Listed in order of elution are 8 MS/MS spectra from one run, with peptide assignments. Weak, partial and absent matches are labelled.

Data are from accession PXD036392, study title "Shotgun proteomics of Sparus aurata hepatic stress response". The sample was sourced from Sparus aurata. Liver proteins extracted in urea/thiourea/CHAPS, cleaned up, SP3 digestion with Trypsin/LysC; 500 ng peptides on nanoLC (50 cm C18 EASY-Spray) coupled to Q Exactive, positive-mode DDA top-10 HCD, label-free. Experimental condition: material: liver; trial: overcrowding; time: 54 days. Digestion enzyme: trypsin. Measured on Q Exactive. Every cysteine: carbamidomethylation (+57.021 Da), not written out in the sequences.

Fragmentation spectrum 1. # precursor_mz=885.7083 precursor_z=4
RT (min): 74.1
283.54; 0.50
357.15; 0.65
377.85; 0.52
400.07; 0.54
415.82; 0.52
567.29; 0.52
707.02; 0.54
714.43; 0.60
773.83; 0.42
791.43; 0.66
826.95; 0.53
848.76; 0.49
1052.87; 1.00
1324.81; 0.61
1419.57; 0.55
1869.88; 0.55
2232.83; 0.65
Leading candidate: none found

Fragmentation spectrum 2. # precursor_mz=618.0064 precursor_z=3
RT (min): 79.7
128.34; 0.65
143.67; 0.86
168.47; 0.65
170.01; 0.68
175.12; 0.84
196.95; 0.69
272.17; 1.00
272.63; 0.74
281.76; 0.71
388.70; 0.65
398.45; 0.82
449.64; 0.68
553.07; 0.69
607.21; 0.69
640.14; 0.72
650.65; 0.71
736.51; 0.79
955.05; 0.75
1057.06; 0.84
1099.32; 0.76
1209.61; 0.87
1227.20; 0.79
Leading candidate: no peptide assigned

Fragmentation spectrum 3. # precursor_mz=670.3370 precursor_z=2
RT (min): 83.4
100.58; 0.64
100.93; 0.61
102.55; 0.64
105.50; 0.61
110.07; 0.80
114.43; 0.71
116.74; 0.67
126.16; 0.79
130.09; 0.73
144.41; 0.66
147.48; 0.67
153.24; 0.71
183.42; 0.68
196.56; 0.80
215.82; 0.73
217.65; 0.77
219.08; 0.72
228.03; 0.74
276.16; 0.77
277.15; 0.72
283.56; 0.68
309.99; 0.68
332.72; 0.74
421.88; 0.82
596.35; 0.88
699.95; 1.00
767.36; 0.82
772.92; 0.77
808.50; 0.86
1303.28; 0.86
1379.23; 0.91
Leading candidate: MSLQLYQVDSR
Confidence: weak
Identified fragments:
767.36  y6
219.08  b2

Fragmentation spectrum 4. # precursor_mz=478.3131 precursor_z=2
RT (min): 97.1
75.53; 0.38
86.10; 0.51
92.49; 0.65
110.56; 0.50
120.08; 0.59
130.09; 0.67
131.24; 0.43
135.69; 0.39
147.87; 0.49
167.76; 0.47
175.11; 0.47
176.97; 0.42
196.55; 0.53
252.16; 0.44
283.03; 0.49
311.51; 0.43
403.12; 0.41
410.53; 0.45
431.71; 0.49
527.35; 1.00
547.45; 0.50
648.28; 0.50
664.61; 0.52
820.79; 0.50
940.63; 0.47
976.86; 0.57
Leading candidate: none found

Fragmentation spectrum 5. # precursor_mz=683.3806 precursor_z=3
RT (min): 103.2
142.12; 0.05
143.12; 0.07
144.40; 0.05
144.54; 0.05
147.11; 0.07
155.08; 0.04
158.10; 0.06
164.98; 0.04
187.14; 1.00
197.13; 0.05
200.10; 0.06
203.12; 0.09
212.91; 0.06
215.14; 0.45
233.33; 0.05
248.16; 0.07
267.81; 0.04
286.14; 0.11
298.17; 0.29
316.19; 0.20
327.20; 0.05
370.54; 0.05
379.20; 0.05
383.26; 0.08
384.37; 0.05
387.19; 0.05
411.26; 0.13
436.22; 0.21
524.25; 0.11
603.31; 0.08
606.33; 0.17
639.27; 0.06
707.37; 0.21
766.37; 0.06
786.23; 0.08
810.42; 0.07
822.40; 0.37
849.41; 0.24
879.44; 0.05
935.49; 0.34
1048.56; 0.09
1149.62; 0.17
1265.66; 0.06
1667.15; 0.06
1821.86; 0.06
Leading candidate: unknown

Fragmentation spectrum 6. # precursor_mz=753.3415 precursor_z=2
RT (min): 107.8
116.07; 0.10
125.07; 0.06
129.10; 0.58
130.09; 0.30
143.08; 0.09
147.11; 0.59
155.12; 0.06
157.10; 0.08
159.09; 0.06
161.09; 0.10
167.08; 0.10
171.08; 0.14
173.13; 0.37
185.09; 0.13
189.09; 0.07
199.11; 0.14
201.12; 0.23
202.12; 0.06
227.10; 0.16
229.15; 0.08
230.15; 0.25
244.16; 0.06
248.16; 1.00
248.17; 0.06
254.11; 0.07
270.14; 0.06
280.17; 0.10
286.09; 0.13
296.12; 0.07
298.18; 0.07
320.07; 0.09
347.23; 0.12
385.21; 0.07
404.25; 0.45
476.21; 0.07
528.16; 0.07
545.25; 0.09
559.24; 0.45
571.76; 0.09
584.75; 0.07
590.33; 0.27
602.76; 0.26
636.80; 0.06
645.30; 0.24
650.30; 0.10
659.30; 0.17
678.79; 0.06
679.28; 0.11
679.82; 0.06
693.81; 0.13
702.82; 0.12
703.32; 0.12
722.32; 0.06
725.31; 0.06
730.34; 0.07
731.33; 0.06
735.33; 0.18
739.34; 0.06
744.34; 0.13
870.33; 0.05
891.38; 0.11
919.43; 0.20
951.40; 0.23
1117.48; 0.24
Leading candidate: no peptide assigned

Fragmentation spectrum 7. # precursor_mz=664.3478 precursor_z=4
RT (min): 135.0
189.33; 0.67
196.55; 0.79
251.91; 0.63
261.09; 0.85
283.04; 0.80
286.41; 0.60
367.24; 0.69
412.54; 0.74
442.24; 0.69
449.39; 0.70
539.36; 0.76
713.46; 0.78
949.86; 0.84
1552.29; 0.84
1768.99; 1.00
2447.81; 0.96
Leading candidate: EMCSEFKLVFQQTLAEKLPSIR
Confidence: weak
Identified fragments:
713.46  y6
261.09  b2

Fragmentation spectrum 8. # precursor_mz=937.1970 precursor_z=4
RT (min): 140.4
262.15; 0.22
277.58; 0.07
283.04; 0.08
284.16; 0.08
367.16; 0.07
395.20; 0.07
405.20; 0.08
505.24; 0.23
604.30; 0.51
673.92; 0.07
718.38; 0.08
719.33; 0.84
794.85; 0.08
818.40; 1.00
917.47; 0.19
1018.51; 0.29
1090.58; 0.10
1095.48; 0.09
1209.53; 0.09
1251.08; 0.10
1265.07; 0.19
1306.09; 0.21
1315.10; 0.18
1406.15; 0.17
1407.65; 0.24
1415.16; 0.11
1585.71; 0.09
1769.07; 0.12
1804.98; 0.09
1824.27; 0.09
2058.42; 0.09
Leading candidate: unidentified